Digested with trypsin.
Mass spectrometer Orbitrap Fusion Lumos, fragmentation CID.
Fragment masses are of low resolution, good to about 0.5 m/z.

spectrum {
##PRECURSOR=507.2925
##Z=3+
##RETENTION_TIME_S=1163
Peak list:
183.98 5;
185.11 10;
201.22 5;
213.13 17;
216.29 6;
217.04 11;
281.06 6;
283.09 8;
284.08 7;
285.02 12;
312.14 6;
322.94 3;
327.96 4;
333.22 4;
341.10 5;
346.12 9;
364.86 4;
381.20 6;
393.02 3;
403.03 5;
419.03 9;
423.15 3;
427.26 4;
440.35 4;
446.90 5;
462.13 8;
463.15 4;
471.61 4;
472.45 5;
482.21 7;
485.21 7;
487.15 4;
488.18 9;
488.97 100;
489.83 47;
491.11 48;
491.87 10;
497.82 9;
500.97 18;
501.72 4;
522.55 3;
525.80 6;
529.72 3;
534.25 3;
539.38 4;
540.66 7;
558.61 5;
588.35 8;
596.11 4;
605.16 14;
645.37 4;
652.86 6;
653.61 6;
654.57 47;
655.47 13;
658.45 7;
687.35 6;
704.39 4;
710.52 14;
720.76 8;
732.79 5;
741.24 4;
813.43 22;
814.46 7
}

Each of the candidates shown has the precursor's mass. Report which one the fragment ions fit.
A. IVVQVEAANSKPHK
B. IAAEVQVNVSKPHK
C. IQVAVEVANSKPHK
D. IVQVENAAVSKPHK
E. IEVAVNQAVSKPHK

Candidate A: IVVQVEAANSKPHK.

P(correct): 0.99
Labelled peaks: y3 = 381.20, y6 = 710.52, y8(3+) = 285.02, y9(2+) = 491.11, y11(2+) = 605.16, y12(2+) = 654.57, b2 = 213.13, b3 = 312.14, b4 = 440.35, b5 = 539.38, a2 = 185.11